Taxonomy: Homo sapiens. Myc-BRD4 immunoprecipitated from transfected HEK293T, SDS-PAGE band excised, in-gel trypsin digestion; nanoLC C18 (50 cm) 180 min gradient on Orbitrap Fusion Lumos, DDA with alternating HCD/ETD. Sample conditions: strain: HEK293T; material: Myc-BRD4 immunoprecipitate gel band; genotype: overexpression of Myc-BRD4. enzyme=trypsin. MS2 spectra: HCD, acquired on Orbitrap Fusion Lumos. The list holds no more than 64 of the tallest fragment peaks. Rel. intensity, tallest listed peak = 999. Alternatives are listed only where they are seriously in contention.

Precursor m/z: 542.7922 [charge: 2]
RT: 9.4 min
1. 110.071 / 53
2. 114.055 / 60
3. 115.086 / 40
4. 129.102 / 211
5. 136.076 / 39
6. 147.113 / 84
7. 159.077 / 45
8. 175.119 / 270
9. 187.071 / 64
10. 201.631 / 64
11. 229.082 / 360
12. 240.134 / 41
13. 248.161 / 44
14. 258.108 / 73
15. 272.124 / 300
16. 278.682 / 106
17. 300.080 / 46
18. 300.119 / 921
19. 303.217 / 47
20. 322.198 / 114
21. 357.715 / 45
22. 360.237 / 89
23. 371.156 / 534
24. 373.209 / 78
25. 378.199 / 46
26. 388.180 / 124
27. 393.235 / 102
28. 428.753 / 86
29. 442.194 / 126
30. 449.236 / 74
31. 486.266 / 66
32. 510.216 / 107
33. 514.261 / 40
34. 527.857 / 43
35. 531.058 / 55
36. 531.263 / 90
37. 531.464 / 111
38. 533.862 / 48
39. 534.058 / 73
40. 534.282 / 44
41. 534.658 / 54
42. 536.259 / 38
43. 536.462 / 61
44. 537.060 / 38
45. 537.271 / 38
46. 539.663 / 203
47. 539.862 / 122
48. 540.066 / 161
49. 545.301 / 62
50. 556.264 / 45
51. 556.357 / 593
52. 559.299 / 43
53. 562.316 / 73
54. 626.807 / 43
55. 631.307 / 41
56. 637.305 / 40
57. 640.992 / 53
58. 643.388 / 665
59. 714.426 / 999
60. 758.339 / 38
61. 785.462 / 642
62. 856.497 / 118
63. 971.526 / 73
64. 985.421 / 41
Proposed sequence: [Acetyl]-ADAAASPVGKR
Estimated probability: 99%
Molecular formula: C45H77N15O16 | Theoretical neutral mass: 1083.5673 Da | Mass error: +2.4 ppm | Cleavages seen: 9 of 10 | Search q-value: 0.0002 | Protein match: Lysine-specific demethylase 3B (KDM3B, Q7LBC6) | Position in protein: 2-12 | Precursor neutral mass: 1083.570 Da | Stretches of unproven order: P7-V8
Peak assignments:
* 714.43 = y7
* 300.12 = b3
* 643.39 = y6
* 785.46 = y8
* 556.36 = y5
* 371.16 = b4
* 229.08 = b2
* 272.12 = a3
* 175.12 = y1
* 442.19 = b5
* 856.50 = y9
* 322.20 = y6++
* 278.68 = y5++
* 393.24 = y8++
* 360.24 = y3
* 428.75 = y9++
* 258.11 = int(DAA)
* 971.53 = y10
* 486.27 = y10++
* 187.07 = int(DA)
* 114.06 = b1
* 303.22 = y2
* 357.72 = y7++
* 159.08 = int(AS)
* 534.28 = p-NH3++